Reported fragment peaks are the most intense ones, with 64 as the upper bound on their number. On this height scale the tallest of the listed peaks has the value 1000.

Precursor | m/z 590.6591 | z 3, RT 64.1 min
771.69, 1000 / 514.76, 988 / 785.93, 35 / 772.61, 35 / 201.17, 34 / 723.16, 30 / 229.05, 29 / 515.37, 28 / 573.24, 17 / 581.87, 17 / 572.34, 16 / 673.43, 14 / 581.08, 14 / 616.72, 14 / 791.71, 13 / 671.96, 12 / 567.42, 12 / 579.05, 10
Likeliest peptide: DIPVIVVSALDTEKDR, 0.90
Modifications: none
Theoretical neutral mass: 1768.9571 Da
Intensity explained: 90%
Order taken from the database: D1-I2, V4-R16
Interpreted peaks: a2 at 201.17, b2 at 229.05, y14+++ at 514.76, y13++ at 723.16, y14++ at 771.69

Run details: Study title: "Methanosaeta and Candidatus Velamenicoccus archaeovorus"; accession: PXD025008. Sample conditions: run type: fraction series; organism: Methanosaeta and Candidatus Velamenicoccus archaeovorus (enrichment culture); material: cells; medium: methanogenic medium with limonene as carbon source; fraction: gel slice 10. Proteolysis was carried out with trypsin. The spectra come from LTQ Orbitrap Velos, and fragmentation was by CID. Fragment masses are of low resolution, good to about 0.5 m/z.